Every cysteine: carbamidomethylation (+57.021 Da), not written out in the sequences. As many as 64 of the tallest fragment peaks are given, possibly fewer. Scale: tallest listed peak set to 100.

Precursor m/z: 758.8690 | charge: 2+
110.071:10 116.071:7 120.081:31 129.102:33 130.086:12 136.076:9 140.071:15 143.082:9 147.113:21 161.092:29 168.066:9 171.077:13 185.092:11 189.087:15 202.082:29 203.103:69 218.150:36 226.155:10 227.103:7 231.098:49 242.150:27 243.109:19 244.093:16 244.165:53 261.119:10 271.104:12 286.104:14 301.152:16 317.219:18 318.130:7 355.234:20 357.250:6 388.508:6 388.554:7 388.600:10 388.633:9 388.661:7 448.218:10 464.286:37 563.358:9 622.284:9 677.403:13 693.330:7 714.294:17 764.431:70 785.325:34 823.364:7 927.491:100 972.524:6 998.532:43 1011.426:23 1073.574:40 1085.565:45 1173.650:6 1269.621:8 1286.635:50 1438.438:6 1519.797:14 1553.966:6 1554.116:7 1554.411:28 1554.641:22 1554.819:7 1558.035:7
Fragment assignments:
y1 +K: 147.113
y2 +A: 218.150
y3 +V: 317.219
y4 +F: 464.286
y5 +V: 563.358
y6 +N: 677.403
y7 +S: 764.431
y8 +Y: 927.491
y9 +A: 998.532
y10 +S: 1085.565
y12 +SN: 1286.635
b2 +TE: 231.098
b3 +S: 318.130
y1-H2O: 129.102
y1-NH3: 130.086
y12-NH3: 1269.621
a2: 203.103
internal-SN: 202.082
internal-SNV: 301.152
internal-SNVF: 448.218
F immonium: 120.081
Y immonium: 136.076
Best match: TESNSAYSNVFVAK
Probability: 99%
Chemical formula: C66H101N17O24; Explained intensity: 54%; Backbone bonds with an ion: 12 of 13; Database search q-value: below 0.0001; Measured neutral mass: 1515.723 Da; Order taken from the database: T1-E2

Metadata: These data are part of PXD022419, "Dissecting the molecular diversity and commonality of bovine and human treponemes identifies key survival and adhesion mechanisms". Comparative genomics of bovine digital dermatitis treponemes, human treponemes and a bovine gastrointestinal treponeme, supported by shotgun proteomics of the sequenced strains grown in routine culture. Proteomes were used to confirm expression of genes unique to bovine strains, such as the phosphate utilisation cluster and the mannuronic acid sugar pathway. Sample conditions: organism: Treponema phagedenis; material: cell pellet. The peptides come from proteins digested with trypsin. Acquisition was done on Q Exactive.